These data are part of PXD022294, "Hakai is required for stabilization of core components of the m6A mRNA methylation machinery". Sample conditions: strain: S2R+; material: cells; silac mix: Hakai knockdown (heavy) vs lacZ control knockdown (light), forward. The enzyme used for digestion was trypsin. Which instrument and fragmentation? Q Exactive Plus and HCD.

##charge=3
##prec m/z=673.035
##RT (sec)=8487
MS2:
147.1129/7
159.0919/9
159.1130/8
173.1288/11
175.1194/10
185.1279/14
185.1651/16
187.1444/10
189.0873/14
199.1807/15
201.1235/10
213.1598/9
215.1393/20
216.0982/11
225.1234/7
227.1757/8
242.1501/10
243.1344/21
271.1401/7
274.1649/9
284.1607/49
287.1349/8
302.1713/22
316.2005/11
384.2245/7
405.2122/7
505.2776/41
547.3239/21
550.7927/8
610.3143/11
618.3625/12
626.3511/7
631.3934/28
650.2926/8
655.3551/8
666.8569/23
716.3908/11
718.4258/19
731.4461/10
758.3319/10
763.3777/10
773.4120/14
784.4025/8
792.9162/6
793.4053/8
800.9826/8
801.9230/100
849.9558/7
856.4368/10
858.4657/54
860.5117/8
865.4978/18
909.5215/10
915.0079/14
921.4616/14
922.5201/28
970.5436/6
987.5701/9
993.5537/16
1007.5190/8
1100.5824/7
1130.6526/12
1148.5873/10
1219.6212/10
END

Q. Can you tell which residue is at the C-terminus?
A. Arginine (R)

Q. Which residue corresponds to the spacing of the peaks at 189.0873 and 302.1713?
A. The gap equals 113.0840 and corresponds to leucine or isoleucine (L/I), which has a residue mass of 113.0841.

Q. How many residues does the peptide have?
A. 18 residues long.

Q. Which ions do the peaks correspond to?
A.
185.1279,y(1) +R[Label:13C(6)15N(4)]
405.2122,y(3) +GY
655.3551,y(5) +HL
784.4025,y(6) +E
921.4616,y(7) +H
1148.5873,y(9) +NL
1219.6212,y(10) +A
610.3143,y(10)^2
666.8569,y(11)^2 +L
716.3908,y(12)^2 +V
773.4120,y(13)^2 +N
801.9230,y(14)^2 +G
858.4657,y(15)^2 +I
915.0079,y(16)^2 +I
189.0873,b(2) +ST
302.1713,b(3) +I
792.9162,y(14)-H2O^2
793.4053,y(14)-NH3^2
849.9558,y(15)-NH3^2
284.1607,b(3)-H2O
185.1651,int(VL-CO)
187.1444,int(TI-CO)
199.1807,int(II-CO)
213.1598,int(VL)
215.1393,int(TI)
227.1757,int(II)
271.1401,int(GNV)
384.2245,int(IGNV)

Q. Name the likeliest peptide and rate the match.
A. STIIGNVLANLHEHLGYR[Label:13C(6)15N(4)]
Assignment confidence: 99%

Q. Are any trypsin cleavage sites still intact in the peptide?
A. It has none.

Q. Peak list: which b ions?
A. b2 and b3.

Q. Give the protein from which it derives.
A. Probable arginine--tRNA ligase, mitochondrial (ArgRS-m, Q8SXK2), residues 157 to 174.

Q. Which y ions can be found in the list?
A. y1, y3, y5, y6, y7, y9, y10, y11, y12, y13, y14, y15 and y16.